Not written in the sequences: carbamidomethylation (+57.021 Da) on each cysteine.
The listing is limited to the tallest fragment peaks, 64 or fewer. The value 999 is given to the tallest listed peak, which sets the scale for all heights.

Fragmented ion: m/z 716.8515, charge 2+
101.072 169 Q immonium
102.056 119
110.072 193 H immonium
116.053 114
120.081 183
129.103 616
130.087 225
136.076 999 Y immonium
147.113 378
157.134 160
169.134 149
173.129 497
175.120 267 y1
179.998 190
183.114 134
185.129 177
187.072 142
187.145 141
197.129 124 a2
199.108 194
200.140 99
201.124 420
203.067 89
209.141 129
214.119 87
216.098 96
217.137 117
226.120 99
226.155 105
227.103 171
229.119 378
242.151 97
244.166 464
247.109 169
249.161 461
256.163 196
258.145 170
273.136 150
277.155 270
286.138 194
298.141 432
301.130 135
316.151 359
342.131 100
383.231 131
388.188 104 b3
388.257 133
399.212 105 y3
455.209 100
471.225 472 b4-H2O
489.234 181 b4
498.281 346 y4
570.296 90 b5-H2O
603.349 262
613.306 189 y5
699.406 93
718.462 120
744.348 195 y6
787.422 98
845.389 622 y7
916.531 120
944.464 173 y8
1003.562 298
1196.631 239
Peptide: [Gln->pyro-Glu]-QLYTVTMDVHSR
Confidence: 99%
Elemental formula: C62H97N17O20S | Mass error: +4.7 ppm | Backbone bonds with an ion: 8 of 11 | Precursor neutral mass: 1431.688 Da | Stretches of unproven order: Q1-Y3, H10-S11

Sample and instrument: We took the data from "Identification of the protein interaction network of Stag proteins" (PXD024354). The sample was prepared from Homo sapiens. The study maps chromatin-bound STAG1 (SA1) interaction partners in HCT116 cells with and without acute auxin-induced RAD21 (cohesin) degradation. SA1 immunoprecipitations from untreated, auxin-treated, control siRNA and SA1 siRNA cells, plus IgG mock pulldowns, were compared by label-free quantification in three biological replicates. Conditions of this sample: strain: HCT116 RAD21-mAID-mClover OsTIR1; material: chromatin-bound protein immunoprecipitate. Proteins were subjected to digestion with trypsin. Acquired on Q Exactive. Processing: isotope clusters collapsed and converted to charge 1; other peaks left as measured.